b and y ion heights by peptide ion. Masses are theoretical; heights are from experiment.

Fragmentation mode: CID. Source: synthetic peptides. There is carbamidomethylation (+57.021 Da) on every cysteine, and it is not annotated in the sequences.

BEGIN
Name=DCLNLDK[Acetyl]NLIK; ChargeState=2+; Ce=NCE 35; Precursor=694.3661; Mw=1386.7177
260.197 / 12 y2
276.065 / 25 b2
373.281 / 8 y3
389.149 / 17 b3
487.324 / 30 y4
500.295 / 1 y8^2+
503.192 / 21 b4
508.229 / 2 b8^2+
556.837 / 11 y9^2+
564.771 / 1 b9^2+
616.276 / 53 b5
621.313 / 2 b10^2+
636.853 / 10 y10^2+
657.429 / 30 y5
731.303 / 14 b6
772.456 / 100 y6
885.540 / 52 y7
901.408 / 14 b7
999.583 / 92 y8
1015.451 / 6 b8
1112.667 / 46 y9
1128.535 / 26 b9
1241.620 / 49 b10
END

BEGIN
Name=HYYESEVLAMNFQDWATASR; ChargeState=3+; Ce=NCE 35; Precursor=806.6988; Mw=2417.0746
262.151 / 17 y2
301.130 / 4 b2
333.188 / 21 y3
346.180 / 6 y6^2+
403.693 / 2 y7^2+
434.236 / 40 y4
454.693 / 8 b7^2+
464.193 / 4 b3
505.273 / 44 y5
511.235 / 33 b8^2+
541.257 / 6 y9^2+
546.753 / 33 b9^2+
593.235 / 12 b4
598.278 / 6 y10^2+
612.274 / 15 b10^2+
663.798 / 17 y11^2+
669.295 / 8 b11^2+
680.267 / 8 b5
691.352 / 50 y6
699.317 / 10 y12^2+
742.829 / 35 b12^2+
755.859 / 6 y13^2+
864.372 / 17 b14^2+
869.914 / 4 y15^2+
908.378 / 42 b7
934.438 / 44 y8
957.412 / 40 b15^2+
977.952 / 6 y17^2+
992.930 / 27 b16^2+
1021.463 / 100 b8
1043.454 / 38 b17^2+
1059.484 / 4 y18^2+
1078.973 / 58 b18^2+
1081.506 / 21 y9
1092.500 / 40 b9
1122.489 / 38 b19^2+
1195.549 / 23 y10
1223.540 / 19 b10
1326.590 / 8 y11
1337.583 / 10 b11
1397.627 / 4 y12
1484.651 / 2 b12
END

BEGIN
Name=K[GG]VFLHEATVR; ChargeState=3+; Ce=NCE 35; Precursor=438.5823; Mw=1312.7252
175.119 / 4 y1
274.187 / 2 y2
288.161 / 1 y5^2+
342.214 / 13 b2
356.690 / 32 y6^2+
370.216 / 31 b5^2+
375.235 / 13 y3
413.233 / 28 y7^2+
446.272 / 27 y4
470.256 / 9 b7^2+
486.767 / 100 y8^2+
489.282 / 4 b3
520.780 / 2 b8^2+
536.301 / 17 y9^2+
575.315 / 42 y5
602.366 / 13 b4
712.374 / 5 y6
739.425 / 3 b5
END

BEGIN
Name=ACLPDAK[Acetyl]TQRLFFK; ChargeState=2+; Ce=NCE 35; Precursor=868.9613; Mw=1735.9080
294.181 / 8 y2
345.159 / 7 b3
441.250 / 10 y3
442.212 / 2 b4
470.274 / 2 y7^2+
554.334 / 7 y4
555.327 / 3 y8^2+
557.239 / 3 b5
590.846 / 34 y9^2+
592.298 / 6 b10^2+
628.276 / 4 b6
648.840 / 4 b11^2+
696.885 / 100 y11^2+
710.435 / 10 y5
722.374 / 7 b12^2+
753.427 / 32 y12^2+
795.909 / 5 b13^2+
798.381 / 4 b7
833.443 / 8 y13^2+
838.493 / 13 y6
899.429 / 1 b8
939.541 / 23 y7
1027.488 / 2 b9
1109.647 / 14 y8
1180.684 / 42 y9
1183.589 / 11 b10
1295.711 / 7 y10
1296.673 / 19 b11
1392.763 / 56 y11
1443.741 / 34 b12
1505.848 / 5 y12
1590.810 / 11 b13
END

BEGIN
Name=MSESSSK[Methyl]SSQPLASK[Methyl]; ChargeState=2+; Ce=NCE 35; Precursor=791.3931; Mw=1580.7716
248.160 / 9 y2
319.198 / 11 y3
432.282 / 4 y4
435.154 / 1 b4
487.287 / 4 y9^2+
522.186 / 3 b5
529.334 / 55 y5
530.803 / 10 y10^2+
574.320 / 14 y11^2+
575.756 / 4 b11^2+
609.218 / 13 b6
617.836 / 100 y12^2+
632.298 / 2 b12^2+
657.393 / 4 y6
667.816 / 3 b13^2+
682.357 / 26 y13^2+
725.873 / 24 y14^2+
744.425 / 22 y7
751.329 / 5 b7
831.457 / 64 y8
838.361 / 12 b8
925.393 / 6 b9
973.568 / 18 y9
1053.452 / 45 b10
1060.600 / 17 y10
1147.632 / 13 y11
1150.505 / 1 b11
1234.664 / 6 y12
1263.589 / 12 b12
1334.626 / 18 b13
1363.706 / 2 y13
1421.658 / 8 b14
END

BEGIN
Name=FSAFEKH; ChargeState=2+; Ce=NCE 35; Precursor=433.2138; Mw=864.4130
156.077 / 50 y1
235.108 / 39 b2
280.645 / 3 y4^2+
284.172 / 18 y2
306.145 / 7 b3
316.164 / 46 y5^2+
355.679 / 1 b6^2+
359.680 / 53 y6^2+
413.214 / 18 y3
453.213 / 3 b4
560.283 / 46 y4
582.256 / 20 b5
631.320 / 100 y5
710.351 / 11 b6
718.352 / 32 y6
END

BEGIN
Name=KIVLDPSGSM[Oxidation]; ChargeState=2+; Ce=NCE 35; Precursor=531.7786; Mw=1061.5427
166.053 / 6 y1
242.186 / 3 b2
253.085 / 5 y2
310.107 / 6 y3
341.255 / 19 b3
397.139 / 3 y4
449.256 / 1 b9^2+
454.339 / 69 b4
494.192 / 95 y5
569.366 / 100 b5
609.218 / 82 y6
666.419 / 2 b6
722.303 / 33 y7
753.451 / 14 b7
810.472 / 11 b8
821.371 / 13 y8
897.504 / 25 b9
END

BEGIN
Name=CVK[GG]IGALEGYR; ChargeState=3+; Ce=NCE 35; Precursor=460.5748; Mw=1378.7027
169.595 / 2 y2^2+
175.119 / 6 y1
260.106 / 10 b2
262.627 / 3 y4^2+
308.168 / 5 b4^2+
319.169 / 23 y5^2+
336.679 / 2 b5^2+
338.182 / 7 y2
354.687 / 5 y6^2+
372.197 / 20 b6^2+
383.198 / 4 y7^2+
395.204 / 84 y3
428.739 / 45 b7^2+
439.740 / 6 y8^2+
493.260 / 31 b8^2+
502.244 / 6 b3
521.771 / 5 b9^2+
524.246 / 100 y4
560.809 / 33 y9^2+
603.303 / 1 b10^2+
610.343 / 1 y10^2+
615.328 / 9 b4
637.330 / 24 y5
672.350 / 4 b5
708.367 / 5 y6
743.387 / 18 b6
765.389 / 7 y7
856.471 / 5 b7
END

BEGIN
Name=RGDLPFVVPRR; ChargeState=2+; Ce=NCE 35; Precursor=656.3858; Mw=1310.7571
329.157 / 22 b3
428.273 / 2 y3
442.241 / 3 b4
492.311 / 3 y8^2+
539.294 / 2 b5
549.825 / 3 y9^2+
569.330 / 8 b10^2+
578.335 / 100 y10^2+
626.410 / 77 y5
785.430 / 2 b7
870.531 / 4 y7
884.499 / 6 b8
983.615 / 16 y8
1137.653 / 36 b10
1155.663 / 2 y10
END

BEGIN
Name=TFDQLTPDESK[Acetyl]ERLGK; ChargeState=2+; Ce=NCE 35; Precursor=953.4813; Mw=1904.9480
317.218 / 2 y3
364.150 / 3 b3
473.319 / 5 y4
492.209 / 4 b4
552.288 / 2 y9^2+
600.815 / 5 y10^2+
602.362 / 3 y5
605.293 / 7 b5
651.338 / 6 y11^2+
652.804 / 3 b11^2+
706.341 / 9 b6
707.880 / 4 y12^2+
772.468 / 26 y6
829.423 / 15 y14^2+
859.500 / 13 y7
880.429 / 3 b15^2+
902.957 / 2 y15^2+
918.420 / 5 b8
988.542 / 25 y8
1047.463 / 1 b9
1103.569 / 4 y9
1200.622 / 100 y10
1301.670 / 36 y11
1304.600 / 1 b11
1414.754 / 7 y12
1433.643 / 1 b12
1589.744 / 2 b13
1702.828 / 2 b14
END

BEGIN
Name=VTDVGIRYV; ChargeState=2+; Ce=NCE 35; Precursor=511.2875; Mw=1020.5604
201.123 / 16 b2
281.150 / 21 y2
316.150 / 21 b3
371.216 / 3 b7^2+
411.229 / 5 y7^2+
415.219 / 38 b4
437.251 / 35 y3
452.748 / 43 b8^2+
461.753 / 18 y8^2+
472.240 / 19 b5
550.335 / 19 y4
585.324 / 19 b6
607.356 / 100 y5
706.425 / 21 y6
741.425 / 20 b7
821.452 / 61 y7
904.489 / 10 b8
922.499 / 6 y8
END

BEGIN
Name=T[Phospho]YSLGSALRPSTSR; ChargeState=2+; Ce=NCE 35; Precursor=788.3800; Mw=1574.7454
444.257 / 1 y8^2+
487.773 / 2 y9^2+
516.283 / 6 y10^2+
547.283 / 15 y5
572.825 / 8 y11^2+
607.284 / 4 b11^2+
616.341 / 52 y12^2+
657.808 / 1 b12^2+
697.873 / 100 y13^2+
703.385 / 8 y6
1029.476 / 4 b9
1401.641 / 1 b13
END

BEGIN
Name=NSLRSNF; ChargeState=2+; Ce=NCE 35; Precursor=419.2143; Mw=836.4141
166.086 / 29 y1
202.082 / 49 b2
280.129 / 6 y2
315.166 / 26 b3
318.677 / 3 y5^2+
336.675 / 14 b6^2+
362.193 / 17 y6^2+
367.161 / 14 y3
471.267 / 17 b4
523.262 / 63 y4
558.299 / 6 b5
636.346 / 100 y5
672.342 / 40 b6
723.378 / 9 y6
END

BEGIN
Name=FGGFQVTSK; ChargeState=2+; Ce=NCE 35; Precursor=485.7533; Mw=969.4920
147.113 / 4 y1
205.097 / 42 b2
234.145 / 16 y2
262.119 / 22 b3
335.193 / 46 y3
355.198 / 3 y6^2+
383.708 / 6 y7^2+
409.187 / 12 b4
412.219 / 4 y8^2+
434.261 / 34 y4
537.246 / 11 b5
562.320 / 56 y5
636.314 / 16 b6
709.388 / 24 y6
737.362 / 9 b7
766.409 / 100 y7
823.431 / 68 y8
824.394 / 32 b8
END